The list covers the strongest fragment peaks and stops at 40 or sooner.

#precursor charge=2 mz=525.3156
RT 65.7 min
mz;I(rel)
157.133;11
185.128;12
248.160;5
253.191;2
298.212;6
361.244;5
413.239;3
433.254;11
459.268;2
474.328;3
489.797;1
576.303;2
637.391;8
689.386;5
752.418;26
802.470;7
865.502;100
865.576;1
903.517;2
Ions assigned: 248.160 (y2 +TK), 361.244 (y3 +I), 474.328 (y4 +L), 637.391 (y5 +Y), 752.418 (y6 +D), 865.502 (y7 +L), 433.254 (y7^2), 489.797 (y8^2 +I), 185.128 (b2 +AI), 298.212 (b3 +L), 413.239 (b4 +D), 576.303 (b5 +Y), 689.386 (b6 +L), 802.470 (b7 +I), 903.517 (b8 +T), 157.133 (a2)
ID: AILDYLITK
Match probability: 0.99
Formula: C50H84N10O14
Mass error: -0.2 ppm
Cleavages seen: 8 of 8

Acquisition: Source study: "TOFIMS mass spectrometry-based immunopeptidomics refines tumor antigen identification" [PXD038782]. The biological material was derived from Homo sapiens. Sample conditions: extract: HLA ligand immunoaffinity purification; method: Orbitrap Fusion Lumos DDA. These are peptides measured without any protease digest. The data were collected using CID fragmentation.